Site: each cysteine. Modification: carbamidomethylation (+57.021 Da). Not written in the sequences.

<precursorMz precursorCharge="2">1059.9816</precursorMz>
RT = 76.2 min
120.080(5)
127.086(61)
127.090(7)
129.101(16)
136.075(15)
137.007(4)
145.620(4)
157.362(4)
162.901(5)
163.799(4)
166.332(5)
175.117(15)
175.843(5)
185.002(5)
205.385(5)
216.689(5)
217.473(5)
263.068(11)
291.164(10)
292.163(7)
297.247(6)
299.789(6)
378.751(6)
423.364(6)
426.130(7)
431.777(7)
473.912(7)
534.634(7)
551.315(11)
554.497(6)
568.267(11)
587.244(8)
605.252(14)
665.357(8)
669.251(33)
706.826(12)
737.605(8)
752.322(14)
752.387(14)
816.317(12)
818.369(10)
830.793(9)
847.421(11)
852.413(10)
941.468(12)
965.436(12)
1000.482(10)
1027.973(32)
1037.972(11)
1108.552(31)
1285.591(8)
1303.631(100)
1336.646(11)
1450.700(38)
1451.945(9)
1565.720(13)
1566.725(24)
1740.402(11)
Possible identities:
#1 [+27.9949]-M[+15.9949]SYKDFPQLFNGGQATDR	25%
#2 M[+15.9949]S[+27.9949]YKDFPQLFNGGQATDR	15%
The peaks do not settle the modification site.
Fragment assignments for the leading candidate: Imm-F = 120.08 | Imm-Y = 136.08 | y1 = 175.12 | b2 = 263.07 | b3 = 426.13 | b5-64 = 605.25 | b5 = 669.25 | b6-64 = 752.32 | b6 = 816.32 | y8 = 818.37 | y9 = 965.44 | p-64^2 = 1027.97 | y12 = 1303.63 | y13 = 1450.70 | y14 = 1565.72 | y14 iso1 = 1566.73

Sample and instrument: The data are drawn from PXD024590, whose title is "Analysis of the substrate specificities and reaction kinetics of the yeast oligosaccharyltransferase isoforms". Sample origin: Saccharomyces cerevisiae. Immunopurified OST complexes (Ost4-1D4 tag) digested by FASP with trypsin; for site occupancy, peptides deglycosylated with EndoH; C18 ZipTip desalting; nanoLC C18 on Q Exactive, HCD data-dependent MS/MS (400–2000 m/z for occupancy, 800–2000 m/z for glycoprofiling). Sample conditions: strain: BY4742 derivative; material: purified oligosaccharyltransferase complex; genotype: OST3 complex only (ost6 deletion, OST3 overexpression, OST4-1D4 tag); extract: tryptic peptides, EndoH deglycosylated. Digestion of the proteins employed trypsin. Fragmentation: HCD; instrument: Q Exactive.